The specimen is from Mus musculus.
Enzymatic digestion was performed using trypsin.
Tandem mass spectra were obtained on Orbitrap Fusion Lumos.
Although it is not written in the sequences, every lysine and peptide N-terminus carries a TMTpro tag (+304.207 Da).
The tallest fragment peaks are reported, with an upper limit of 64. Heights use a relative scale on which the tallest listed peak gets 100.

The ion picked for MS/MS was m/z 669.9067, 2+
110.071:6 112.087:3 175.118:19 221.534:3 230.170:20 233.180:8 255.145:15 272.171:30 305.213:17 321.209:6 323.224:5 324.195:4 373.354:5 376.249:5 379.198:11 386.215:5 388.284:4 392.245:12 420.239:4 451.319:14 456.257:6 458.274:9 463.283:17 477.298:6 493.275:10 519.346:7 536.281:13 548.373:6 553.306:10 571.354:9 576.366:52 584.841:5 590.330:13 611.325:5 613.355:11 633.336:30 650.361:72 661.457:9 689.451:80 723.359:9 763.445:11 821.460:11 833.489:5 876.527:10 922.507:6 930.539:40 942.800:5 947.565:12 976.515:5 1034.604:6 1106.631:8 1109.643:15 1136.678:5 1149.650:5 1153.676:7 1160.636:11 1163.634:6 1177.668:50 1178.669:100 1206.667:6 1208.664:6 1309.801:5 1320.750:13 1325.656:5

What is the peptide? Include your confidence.
SALLPPPSPR
Match confidence: 99%
Other contenders: n/a

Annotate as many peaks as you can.
112.09 -> immonium R-NH3; 175.12 -> y1; 255.15 -> y2-NH3; 272.17 -> y2; 305.21 -> cleaved tag; 379.20 -> int PPPS; 392.25 -> b1; 456.26 -> y4; 463.28 -> b2; 536.28 -> y5-NH3; 548.37 -> a3; 553.31 -> y5; 576.37 -> b3; 633.34 -> y6-NH3; 650.36 -> y6; 661.46 -> a4; 689.45 -> b4; 763.45 -> y7; 876.53 -> y8; 930.54 -> y9-NH3; 947.57 -> y9

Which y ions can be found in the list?
y1, y2, y4, y5, y6, y7, y8 and y9.

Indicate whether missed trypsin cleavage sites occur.
Zero missed sites.

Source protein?
Striated muscle-specific serine/threonine-protein kinase (Speg, Q62407), residues 309 to 318.

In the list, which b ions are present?
b1, b2, b3 and b4.